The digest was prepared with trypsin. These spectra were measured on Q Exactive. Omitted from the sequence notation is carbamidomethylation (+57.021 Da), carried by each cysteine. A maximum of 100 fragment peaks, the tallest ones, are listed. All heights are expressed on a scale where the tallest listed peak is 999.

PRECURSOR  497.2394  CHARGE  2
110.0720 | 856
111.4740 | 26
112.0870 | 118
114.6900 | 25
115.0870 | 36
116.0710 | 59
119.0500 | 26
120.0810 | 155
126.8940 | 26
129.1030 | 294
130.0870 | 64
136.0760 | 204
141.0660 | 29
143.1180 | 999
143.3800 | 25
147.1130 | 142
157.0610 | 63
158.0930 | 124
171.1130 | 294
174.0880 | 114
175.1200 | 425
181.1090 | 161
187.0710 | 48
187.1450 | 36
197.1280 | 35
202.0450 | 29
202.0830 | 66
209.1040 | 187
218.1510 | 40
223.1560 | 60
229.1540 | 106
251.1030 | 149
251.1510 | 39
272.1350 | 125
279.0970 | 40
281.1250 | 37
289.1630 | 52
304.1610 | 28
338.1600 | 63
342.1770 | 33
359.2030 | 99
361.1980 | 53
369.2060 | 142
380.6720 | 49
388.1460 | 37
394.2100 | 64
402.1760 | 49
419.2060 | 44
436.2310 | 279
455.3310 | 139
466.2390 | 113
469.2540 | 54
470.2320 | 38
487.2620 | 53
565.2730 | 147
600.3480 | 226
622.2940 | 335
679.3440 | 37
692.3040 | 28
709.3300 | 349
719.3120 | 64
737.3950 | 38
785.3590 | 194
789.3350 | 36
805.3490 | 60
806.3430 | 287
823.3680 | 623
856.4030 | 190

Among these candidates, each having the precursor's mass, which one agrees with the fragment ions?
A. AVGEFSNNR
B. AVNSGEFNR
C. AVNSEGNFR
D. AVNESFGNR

Candidate B. b and y ions matched: 4 for A, 8 for B, 6 for C and 5 for D.

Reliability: near certain
Interpreted peaks: y1 at 175.1200, y2 at 289.1630, y3 at 436.2310, y4 at 565.2730, y5 at 622.2940, y6 at 709.3300, y7 at 823.3680, b2 at 171.1130, y1-17 at 158.0930, y2-17 at 272.1350, y3-17 at 419.2060, y6-17 at 692.3040, y7-18 at 805.3490, y7-17 at 806.3430, a2 at 143.1180, NS-28 internal at 174.0880, GE internal at 187.0710, NS internal at 202.0830, NSGE internal at 388.1460, R-17 immonium at 112.0870, F immonium at 120.0810